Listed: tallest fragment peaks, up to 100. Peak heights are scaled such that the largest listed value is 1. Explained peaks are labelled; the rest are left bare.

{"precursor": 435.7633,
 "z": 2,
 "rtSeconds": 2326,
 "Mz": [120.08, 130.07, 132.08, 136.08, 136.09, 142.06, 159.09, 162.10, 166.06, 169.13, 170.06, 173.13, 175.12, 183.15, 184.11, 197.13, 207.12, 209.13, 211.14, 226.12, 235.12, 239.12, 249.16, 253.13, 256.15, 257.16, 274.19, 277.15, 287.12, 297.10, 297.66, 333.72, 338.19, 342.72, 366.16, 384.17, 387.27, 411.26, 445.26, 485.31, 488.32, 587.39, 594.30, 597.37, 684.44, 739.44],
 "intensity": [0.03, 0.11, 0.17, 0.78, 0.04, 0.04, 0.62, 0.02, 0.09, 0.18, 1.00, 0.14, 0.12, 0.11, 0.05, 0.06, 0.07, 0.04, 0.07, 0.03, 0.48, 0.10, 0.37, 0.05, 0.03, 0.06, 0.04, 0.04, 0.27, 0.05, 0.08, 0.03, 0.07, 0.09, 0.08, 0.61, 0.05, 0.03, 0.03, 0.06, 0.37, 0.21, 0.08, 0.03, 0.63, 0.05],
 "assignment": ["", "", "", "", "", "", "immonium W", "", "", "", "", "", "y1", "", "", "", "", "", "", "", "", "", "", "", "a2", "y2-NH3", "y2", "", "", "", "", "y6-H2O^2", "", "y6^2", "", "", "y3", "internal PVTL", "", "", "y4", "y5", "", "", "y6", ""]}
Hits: {"WPVTLVR": "99%"}
Molecular formula: C42H67N11O9
Calculated monoisotopic mass: 869.5123 Da
Error: -0.3 ppm
Observed mass: 869.512 Da

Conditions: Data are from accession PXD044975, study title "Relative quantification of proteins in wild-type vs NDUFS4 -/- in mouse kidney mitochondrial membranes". Organism(s): Mus musculus. Kidney mitochondrial membranes (20 µg) digested with trypsin in 0.5% deoxycholate for 48 h; deoxycholate removed by ethyl acetate extraction; nano C18 reverse-phase LC, 84 min gradient; Q Exactive Plus, HCD top-10 DDA, label-free. Sample conditions: material: kidney mitochondrial membranes; genotype: wild type; health: healthy; time: age 4-5 weeks. The digestion used trypsin. Precursors were fragmented using HCD.